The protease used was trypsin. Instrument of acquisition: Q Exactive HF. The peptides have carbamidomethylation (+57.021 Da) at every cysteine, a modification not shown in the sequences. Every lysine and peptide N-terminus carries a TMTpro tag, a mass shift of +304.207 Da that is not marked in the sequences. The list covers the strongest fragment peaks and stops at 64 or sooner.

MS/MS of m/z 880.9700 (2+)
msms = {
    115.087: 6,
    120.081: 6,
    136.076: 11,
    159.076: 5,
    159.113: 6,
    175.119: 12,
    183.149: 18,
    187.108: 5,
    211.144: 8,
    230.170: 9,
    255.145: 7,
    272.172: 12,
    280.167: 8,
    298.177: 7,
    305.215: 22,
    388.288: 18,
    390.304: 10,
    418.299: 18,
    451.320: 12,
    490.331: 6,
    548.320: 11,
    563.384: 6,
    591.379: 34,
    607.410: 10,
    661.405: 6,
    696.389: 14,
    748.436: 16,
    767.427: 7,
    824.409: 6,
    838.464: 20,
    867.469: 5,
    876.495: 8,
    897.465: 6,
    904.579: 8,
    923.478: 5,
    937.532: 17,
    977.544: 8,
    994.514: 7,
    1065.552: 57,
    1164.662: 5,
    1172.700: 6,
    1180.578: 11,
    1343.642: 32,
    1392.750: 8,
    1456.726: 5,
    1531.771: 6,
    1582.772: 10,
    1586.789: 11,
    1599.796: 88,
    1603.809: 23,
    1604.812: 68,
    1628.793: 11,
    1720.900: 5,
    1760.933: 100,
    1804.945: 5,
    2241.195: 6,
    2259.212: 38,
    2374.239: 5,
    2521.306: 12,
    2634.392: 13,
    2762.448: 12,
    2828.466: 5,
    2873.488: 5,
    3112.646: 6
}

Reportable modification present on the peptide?
No modifications to list.

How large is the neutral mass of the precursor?
1759.925 Da, found by subtracting 1.00728 from the m/z and multiplying the difference by 2.

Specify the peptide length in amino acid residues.
The peptide has 13 residues.

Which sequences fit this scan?
IYDAAVLNYMAGR
Chance of being right: 99%
Alternative assignments: none

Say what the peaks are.
175.119 y1
824.409 y7
923.478 y8
994.514 y9
1065.552 y10
1180.578 y11
1343.642 y12
418.299 b1
696.389 b3
767.427 b4
838.464 b5
937.532 b6
1164.662 b8
390.304 a1
1760.933 parent
136.076 immonium Y
305.215 whole tag

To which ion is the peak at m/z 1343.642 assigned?
Assignment for m/z 1343.642: y12, i.e. the last 12 residues (YDAAVLNYMAGR), charge 1+.

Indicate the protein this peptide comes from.
Glutamate receptor ionotropic, NMDA 2B (Grin2b, Q00960), residues 730 to 742.